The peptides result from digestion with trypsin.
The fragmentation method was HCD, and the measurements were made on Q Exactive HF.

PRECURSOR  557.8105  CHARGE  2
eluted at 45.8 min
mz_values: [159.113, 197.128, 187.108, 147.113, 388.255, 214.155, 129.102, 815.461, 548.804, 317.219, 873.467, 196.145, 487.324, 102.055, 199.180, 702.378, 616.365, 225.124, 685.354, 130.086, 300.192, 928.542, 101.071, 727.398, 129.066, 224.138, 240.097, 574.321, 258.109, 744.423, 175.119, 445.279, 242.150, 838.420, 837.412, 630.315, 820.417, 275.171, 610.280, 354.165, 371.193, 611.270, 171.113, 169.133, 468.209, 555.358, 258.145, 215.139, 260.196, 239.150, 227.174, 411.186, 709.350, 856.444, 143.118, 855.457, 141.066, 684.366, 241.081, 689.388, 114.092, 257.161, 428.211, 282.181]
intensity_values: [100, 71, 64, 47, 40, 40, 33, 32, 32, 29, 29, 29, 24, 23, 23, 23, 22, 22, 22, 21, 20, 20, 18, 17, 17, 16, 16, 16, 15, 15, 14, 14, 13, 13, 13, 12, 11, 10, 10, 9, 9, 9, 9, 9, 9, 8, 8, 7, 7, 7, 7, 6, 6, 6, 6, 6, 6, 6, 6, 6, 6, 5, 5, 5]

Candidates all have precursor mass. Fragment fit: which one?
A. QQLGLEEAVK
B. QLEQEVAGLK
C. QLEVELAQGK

Answer: B
Matches (b and y ions) = 2 for A, 10 for B and 5 for C.

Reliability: firm
Fragment annotation: 101.071 [a1]; 102.055 [immonium E]; 129.066 [int. AG]; 129.102 [y1-H2O]; 130.086 [y1-NH3]; 143.118 [int. VA-CO]; 147.113 [y1]; 171.113 [int. VA]; 214.155 [a2]; 224.138 [b2-H2O]; 225.124 [b2-NH3]; 240.097 [int. EQ-H2O]; 242.150 [b2]; 258.109 [int. EQ]; 260.196 [y2]; 300.192 [y3-NH3]; 317.219 [y3]; 354.165 [b3-NH3]; 371.193 [b3]; 388.255 [y4]; 428.211 [int. QEVA]; 487.324 [y5]; 548.804 [parent-H2O++]; 610.280 [b5-H2O]; 611.270 [b5-NH3]; 616.365 [y6]; 709.350 [b6-H2O]; 727.398 [y7-NH3]; 744.423 [y7]; 837.412 [b8-H2O]; 838.420 [b8-H2O isotope]; 855.457 [y8-H2O]; 856.444 [y8-NH3]; 873.467 [y8]
Probably co-isolated: SVIIQEGLQK, charge 2, m/z 557.83; its peaks: 187.108 [b2]; 275.171 [y2]; 445.279 [y4]; 574.321 [y5]; 702.378 [y6]; 815.461 [y7]; 928.542 [y8]